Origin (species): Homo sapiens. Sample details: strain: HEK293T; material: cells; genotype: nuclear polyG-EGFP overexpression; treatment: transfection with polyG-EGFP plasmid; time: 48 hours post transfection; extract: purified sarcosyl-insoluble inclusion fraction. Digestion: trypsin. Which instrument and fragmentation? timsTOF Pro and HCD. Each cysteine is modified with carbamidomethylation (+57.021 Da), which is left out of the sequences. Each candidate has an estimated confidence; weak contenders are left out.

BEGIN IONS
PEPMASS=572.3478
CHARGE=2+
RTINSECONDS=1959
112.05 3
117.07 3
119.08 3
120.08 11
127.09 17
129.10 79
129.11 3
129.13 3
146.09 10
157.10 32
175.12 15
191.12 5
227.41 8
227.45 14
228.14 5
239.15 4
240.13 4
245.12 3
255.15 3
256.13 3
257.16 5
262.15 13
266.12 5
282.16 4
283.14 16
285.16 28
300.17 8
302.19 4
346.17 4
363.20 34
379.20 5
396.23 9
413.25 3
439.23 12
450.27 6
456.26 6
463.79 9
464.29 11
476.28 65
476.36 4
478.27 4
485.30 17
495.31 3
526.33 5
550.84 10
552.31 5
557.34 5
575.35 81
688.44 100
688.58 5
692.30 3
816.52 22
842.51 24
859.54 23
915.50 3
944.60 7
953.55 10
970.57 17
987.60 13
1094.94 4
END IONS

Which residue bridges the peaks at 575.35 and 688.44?
The residue mass of leucine or isoleucine (L/I) is 113.08, which matches the gap of 113.09.

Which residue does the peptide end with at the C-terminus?
Arginine (R)

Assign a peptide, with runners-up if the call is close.
GVQK[Carbamyl]LVLTSR
Assignment confidence: 0.90
Competing matches: -

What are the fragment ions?
129.10 is a2; 129.11 is imm. R; 157.10 is b2; 175.12 is y1; 228.14 is internal VQ; 245.12 is y2-NH3; 257.16 is a3; 262.15 is y2; 285.16 is b3; 346.17 is y3-NH3; 363.20 is y3; 413.25 is internal QK[Carbamyl]L; 439.23 is b4-NH3; 456.26 is b4; 476.28 is y4; 552.31 is b5-NH3; 557.34 is y5-H2O; 575.35 is y5; 688.44 is y6; 842.51 is y7-NH3; 859.54 is y7; 970.57 is y8-NH3; 987.60 is y8

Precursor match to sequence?
Theoretical m/z = 572.3459, thus error = +3.4 ppm.

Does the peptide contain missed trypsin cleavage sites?
There are none.